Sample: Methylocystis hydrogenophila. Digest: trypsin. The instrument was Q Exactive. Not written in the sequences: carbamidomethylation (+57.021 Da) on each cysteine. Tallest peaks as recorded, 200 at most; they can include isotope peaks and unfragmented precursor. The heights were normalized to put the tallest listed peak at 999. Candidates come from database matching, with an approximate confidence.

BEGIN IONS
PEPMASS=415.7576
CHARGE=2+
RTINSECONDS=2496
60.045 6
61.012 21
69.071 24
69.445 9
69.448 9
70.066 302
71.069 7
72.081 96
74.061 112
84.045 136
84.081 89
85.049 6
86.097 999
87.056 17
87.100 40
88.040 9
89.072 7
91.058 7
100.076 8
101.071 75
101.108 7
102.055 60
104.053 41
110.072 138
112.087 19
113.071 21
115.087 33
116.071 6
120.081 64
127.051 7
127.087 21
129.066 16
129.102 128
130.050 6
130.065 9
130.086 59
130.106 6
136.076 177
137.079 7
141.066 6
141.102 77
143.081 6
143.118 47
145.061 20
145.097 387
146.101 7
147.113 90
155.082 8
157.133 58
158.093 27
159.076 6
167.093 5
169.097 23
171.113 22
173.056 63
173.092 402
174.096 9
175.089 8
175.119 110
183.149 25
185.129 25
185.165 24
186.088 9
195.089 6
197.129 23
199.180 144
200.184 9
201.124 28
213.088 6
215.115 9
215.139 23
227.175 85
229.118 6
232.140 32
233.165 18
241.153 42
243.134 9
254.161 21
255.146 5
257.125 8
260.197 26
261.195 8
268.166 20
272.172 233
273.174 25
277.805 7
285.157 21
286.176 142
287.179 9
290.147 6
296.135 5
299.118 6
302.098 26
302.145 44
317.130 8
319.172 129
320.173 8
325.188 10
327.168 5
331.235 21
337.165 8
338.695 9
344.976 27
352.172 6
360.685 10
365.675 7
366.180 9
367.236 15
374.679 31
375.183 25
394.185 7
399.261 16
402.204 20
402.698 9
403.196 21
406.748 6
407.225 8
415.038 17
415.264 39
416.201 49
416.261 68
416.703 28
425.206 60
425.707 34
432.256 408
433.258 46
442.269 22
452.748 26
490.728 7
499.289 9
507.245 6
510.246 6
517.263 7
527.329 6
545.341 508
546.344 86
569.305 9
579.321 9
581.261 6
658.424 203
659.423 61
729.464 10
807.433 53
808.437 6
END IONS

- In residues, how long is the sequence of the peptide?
  The peptide has 8 residues.

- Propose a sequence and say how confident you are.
  TAILISGR
Conf.: 0.99

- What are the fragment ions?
  immonium S 60.045 | a1 74.061 | immonium L/I 86.097 | immonium L/I iso1 87.100 | immonium R-NH3 112.087 | internal SG-H2O 127.051 | internal SG 145.061 | a2 145.097 | a2 iso1 146.101 | b2-H2O 155.082 | internal AI-CO 157.133 | y1-NH3 158.093 | b2 173.092 | b2 iso1 174.096 | y1 175.119 | internal AI 185.129 | internal IL-CO 199.180 | internal IL-CO iso1 200.184 | internal IS 201.124 | y2-NH3 215.115 | internal IL 227.175 | y2 232.140 | b3-H2O 268.166 | b3 286.176 | b3 iso1 287.179 | y3-NH3 302.145 | y3 319.172 | y3 iso1 320.173 | b4 399.261 | y4 432.256 | y4 iso1 433.258 | y5-H2O 527.329 | y5 545.341 | y5 iso1 546.344 | y6 658.424 | y6 iso1 659.423 | y7 729.464